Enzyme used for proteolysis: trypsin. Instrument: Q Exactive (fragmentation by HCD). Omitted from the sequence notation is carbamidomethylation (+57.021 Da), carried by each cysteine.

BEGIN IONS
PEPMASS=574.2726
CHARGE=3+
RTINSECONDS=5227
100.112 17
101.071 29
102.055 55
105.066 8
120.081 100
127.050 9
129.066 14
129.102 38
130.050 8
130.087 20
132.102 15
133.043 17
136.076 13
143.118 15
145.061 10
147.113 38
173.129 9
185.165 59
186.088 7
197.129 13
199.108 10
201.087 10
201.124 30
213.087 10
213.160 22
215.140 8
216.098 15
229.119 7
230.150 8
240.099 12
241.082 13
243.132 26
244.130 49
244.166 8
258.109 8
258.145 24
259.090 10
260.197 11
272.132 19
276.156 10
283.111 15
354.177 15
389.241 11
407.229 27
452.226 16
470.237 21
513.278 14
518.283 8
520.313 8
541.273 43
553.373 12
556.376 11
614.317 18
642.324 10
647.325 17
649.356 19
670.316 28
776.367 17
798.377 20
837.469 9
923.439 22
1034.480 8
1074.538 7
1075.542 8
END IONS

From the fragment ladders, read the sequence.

Precursor at m/z 574.2726 and 3+, hence neutral mass 1719.796 Da.

The y series is read from the C-terminus and starts from water plus a proton (19.018):
y1 147.113: +128.095 = K
y2 276.156: +129.043 = E
y3 389.241: +113.085 = L/I
y4 518.283: +129.042 = E
y5 647.325: +129.042 = E
y6 776.367: +129.042 = possibly E
y7 923.439: +147.072 = F
Delta (MH+ - last y): 797.36 = residues not identified by this step

b series, reading in from the N-terminus, initial value a proton (1.007):
b(n) 470.237: +469.230 = residues not identified by this step
b(n) 541.273: +71.036 = A
b(n) 670.316: +129.043 = E
b(n) 798.377: +128.061 = Q

Combined: [469.230]AEQF[129.042]EELEK. These steps give only the mass of each gap. Each L may be isoleucine.

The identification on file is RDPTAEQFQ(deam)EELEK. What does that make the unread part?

Gap 469.230 -> RDPT (469.228)
Gap 129.042 -> Q(deam) (129.043)
The peptide's calculated mass is 1719.795 Da.

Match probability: 99%
Annotation: {"immonium Q": 101.071, "immonium E": 102.055, "immonium F": 120.081, "y1-H2O": 129.102, "y1-NH3": 130.087, "y1": 147.113, "y2-H2O": 258.145, "y2": 276.156, "y3": 389.241, "b4-H2O": 452.226, "b4": 470.237, "a5": 513.278, "y4": 518.283, "b5": 541.273, "a6": 642.324, "y5": 647.325, "b6": 670.316, "y6": 776.367, "b7": 798.377, "y7": 923.439}